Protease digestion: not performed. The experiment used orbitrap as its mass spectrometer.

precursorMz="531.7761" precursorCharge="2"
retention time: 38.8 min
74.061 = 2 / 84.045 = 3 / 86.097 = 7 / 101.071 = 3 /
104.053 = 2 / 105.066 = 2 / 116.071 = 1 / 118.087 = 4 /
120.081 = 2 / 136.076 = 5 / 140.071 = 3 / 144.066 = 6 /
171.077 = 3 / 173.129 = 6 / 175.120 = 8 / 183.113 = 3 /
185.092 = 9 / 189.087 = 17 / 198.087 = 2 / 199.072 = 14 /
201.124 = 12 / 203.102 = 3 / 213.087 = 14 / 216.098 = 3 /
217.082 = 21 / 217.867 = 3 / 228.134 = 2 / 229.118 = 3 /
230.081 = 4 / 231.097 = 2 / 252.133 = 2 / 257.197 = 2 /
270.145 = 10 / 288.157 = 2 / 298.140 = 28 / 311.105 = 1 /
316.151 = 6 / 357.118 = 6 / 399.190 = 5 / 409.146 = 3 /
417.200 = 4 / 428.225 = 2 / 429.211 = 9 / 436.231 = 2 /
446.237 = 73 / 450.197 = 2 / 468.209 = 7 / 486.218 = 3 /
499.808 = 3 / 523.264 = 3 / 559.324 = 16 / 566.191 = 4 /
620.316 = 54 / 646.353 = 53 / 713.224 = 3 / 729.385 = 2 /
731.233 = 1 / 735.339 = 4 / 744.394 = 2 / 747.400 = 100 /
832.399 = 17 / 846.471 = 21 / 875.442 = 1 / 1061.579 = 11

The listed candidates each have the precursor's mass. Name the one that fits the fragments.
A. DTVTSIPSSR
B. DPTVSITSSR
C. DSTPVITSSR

DTVTSIPSSR, listed as A. Matched b and y fragment ions: 9 for A, 2 for B and 1 for C.

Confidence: 99%
Annotation:
175.120: y1+
446.237: y4+
559.324: y5+
646.353: y6+
747.400: y7+
846.471: y8+
217.082: b2+
316.151: b3+
417.200: b4+
428.225: y4-H2O+
429.211: y4-NH3+
729.385: y7-H2O+
199.072: b2-H2O+
298.140: b3-H2O+
399.190: b4-H2O+
486.218: b5-H2O+
189.087: a2+
288.157: a3+
523.264: prec-NH3++
173.129: int(TV-CO)
183.113: int(TV-H2O)
185.092: int(PS)
201.124: int(TV)
74.061: imm. T
86.097: imm. L/I
Further peaks fit a co-eluting peptide: ETPDPSGGFR, charge 2, m/z 531.75; its peaks: b2+ 231.097, y4+ 436.231, y6+ 620.316, y7+ 735.339, y8+ 832.399